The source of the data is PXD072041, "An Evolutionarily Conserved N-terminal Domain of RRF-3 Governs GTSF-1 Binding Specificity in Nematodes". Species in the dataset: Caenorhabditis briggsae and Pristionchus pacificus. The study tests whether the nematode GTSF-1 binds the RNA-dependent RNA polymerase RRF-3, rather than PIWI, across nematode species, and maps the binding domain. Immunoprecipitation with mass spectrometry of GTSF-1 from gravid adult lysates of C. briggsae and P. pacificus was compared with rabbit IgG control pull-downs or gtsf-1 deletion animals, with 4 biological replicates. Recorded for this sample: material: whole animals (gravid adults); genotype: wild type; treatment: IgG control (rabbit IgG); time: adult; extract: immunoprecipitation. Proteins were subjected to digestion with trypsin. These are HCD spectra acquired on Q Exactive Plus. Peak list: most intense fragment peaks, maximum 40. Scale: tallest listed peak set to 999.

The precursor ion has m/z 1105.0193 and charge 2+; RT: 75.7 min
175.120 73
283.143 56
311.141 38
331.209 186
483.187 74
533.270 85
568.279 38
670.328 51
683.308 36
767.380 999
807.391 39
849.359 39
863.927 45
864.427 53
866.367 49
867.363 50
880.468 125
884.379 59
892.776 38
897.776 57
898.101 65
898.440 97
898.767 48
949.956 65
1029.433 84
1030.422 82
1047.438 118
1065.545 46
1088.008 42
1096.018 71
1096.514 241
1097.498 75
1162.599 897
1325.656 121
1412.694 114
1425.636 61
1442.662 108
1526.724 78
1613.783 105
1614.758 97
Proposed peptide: YFGDLSNSYPGQIPHSDGVR (confident)
Chemical formula: C98H141N27O32; Calculated monoisotopic mass: 2208.0236 Da; Share of listed intensity explained: 88%; Cleavages seen: 14 of 19; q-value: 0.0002; Source protein: Ucr-1 (WBGene00111182, A0A2A6CQV5); Species: Pristionchus pacificus; Stretches of unproven order: Y1-F2, G3-D4, G11-Q12, S16-D17, G18-V19
Marked peaks: y1 (175.120), a2 (283.143), b2 (311.141), y3 (331.209), b4 (483.187), y5 (533.270), y6 (670.328), b6 (683.308), y7 (767.380), y15^2 (807.391), y16^2 (863.927), y16^2 13C (864.427), b8-H2O (866.367), b8-NH3 (867.363), y8 (880.468), b8 (884.379), y18^2 (949.956), b9-H2O (1029.433), b9-NH3 (1030.422), b9 (1047.438), y10 (1065.545), precursor-H2O^2 (1096.018), precursor-NH3^2 (1096.514), y11 (1162.599), y12 (1325.656), y13 (1412.694), b13-NH3 (1425.636), b13 (1442.662), y14 (1526.724), y15 (1613.783)